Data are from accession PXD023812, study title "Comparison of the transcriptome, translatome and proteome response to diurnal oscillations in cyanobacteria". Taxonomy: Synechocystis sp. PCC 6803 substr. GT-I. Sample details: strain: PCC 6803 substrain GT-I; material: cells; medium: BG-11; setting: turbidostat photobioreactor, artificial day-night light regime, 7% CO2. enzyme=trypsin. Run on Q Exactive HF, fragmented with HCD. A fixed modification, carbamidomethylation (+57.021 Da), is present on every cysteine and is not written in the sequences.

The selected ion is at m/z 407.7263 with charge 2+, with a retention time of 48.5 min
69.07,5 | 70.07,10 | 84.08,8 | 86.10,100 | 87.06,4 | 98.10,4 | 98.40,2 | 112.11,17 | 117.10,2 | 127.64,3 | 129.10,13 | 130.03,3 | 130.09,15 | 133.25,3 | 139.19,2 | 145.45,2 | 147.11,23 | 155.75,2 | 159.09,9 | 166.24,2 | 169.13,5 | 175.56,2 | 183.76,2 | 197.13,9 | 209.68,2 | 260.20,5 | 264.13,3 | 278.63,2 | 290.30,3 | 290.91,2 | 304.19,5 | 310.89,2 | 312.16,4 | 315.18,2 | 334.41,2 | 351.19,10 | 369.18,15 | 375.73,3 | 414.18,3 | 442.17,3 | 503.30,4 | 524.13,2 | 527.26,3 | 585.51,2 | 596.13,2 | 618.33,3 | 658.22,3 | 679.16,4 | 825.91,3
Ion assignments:
| m/z | ion |
|---|---|
| 147.11 | y1 |
| 260.20 | y2 |
| 503.30 | y4 |
| 618.33 | y5 |
| 197.13 | b2 |
| 312.16 | b3 |
| 369.18 | b4 |
| 129.10 | y1-18 |
| 130.09 | y1-17 |
| 112.11 | a1 |
| 169.13 | a2 |
| 84.08 | Imm-K-17 |
| 86.10 | Imm-L/I |
| 159.09 | Imm-W |
What it could be:
#1 (+26)-IGDGWLK	55%
#2 (+26)-IGDGWIK	35%
Measured neutral mass: 813.438 Da